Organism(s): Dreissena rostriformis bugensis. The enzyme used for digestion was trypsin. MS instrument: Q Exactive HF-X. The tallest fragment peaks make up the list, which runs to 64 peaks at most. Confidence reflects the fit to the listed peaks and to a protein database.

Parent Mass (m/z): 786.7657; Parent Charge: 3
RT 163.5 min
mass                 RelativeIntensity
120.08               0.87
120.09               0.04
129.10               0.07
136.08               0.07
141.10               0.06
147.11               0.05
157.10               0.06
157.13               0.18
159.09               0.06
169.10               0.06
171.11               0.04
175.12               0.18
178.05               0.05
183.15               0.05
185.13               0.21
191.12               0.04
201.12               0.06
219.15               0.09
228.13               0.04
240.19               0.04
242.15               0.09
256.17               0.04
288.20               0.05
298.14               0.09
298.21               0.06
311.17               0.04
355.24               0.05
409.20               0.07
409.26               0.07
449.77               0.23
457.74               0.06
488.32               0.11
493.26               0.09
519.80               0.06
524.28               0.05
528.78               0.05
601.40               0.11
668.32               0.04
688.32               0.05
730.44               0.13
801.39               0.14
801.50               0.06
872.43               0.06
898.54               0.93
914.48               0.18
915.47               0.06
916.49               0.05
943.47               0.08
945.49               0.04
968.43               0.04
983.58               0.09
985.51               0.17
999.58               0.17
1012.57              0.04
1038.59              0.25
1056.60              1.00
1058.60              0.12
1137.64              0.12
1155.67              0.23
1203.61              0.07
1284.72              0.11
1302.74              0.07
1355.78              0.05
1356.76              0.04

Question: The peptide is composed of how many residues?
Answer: The peptide has 24 residues.

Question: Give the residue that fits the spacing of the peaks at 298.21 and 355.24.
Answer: The gap comes to 57.03. The residue that fits is glycine (G), residue mass 57.02.

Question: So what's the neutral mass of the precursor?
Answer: 2357.275 Da = 3 × (m/z − 1.00728).

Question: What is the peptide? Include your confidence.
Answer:
1. ALIGC(cam)TAGGLAAFVGTPAEISLIR | 99%

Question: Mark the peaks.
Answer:
imm F: 120.08
VG-CO internal: 129.10
PA-CO internal: 141.10
VG internal: 157.10
a2: 157.13
PA internal: 169.10
IG internal: 171.11
y1: 175.12
b2: 185.13
IS internal: 201.12
GGL internal: 228.13
GLA internal: 242.15
LAA internal: 256.17
y2: 288.20
PAE internal: 298.14
b3: 298.21
b4: 355.24
y8^2: 449.77
y4: 488.32
y10-H2O^2: 519.80
y5: 601.40
y6: 730.44
b9: 801.39
y8: 898.54
b10: 914.48
b11: 985.51
y9: 999.58
y10-H2O: 1038.59
y10: 1056.60
y11-H2O: 1137.64
y11: 1155.67
b13: 1203.61
y12-H2O: 1284.72
y12: 1302.74
y13-H2O: 1355.78
y13-NH3: 1356.76